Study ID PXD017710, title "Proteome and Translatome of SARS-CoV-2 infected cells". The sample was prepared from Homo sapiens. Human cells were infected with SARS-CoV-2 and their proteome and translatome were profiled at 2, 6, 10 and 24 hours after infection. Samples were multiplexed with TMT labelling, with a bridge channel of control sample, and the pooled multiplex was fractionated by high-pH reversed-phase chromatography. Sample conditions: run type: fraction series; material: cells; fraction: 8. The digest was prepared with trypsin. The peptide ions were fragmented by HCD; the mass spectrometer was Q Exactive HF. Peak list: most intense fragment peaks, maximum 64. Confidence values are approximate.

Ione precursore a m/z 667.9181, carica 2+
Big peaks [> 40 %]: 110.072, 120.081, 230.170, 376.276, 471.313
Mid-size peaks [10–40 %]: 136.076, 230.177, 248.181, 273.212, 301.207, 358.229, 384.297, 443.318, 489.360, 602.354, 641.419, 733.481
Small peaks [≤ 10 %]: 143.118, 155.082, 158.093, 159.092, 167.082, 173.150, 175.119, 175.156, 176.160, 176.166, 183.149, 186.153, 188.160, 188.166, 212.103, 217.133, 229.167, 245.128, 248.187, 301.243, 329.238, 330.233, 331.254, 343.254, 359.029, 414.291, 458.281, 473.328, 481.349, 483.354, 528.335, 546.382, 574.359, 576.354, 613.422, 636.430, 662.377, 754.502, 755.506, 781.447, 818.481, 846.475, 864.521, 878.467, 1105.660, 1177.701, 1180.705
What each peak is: {"whole tag": 230.170, "y1": 376.276, "imm. F": 120.081, "b3": 471.313, "b2": 358.229, "y4": 733.481, "a3": 443.318, "b4": 602.354, "y2": 489.360, "b1": 301.207, "a1": 273.212, "y5": 864.521, "int(PF)": 245.128, "b6": 846.475, "a4": 574.359, "a6": 818.481, "y3": 636.430, "int(PF-CO)": 217.133, "a2": 330.233}
Shortlist:
1) [TMT6plex]-AGIMPFLK[TMT6plex] (very strong)
Molecular formula: C58[13C]8H109N11[15N]2O13S
Monoisotopic mass: 1333.8198 Da
Matched intensity: 57%
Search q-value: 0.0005
Taxon: Homo sapiens
Observed mass: 1333.822 Da
Residues whose order the peaks leave open: none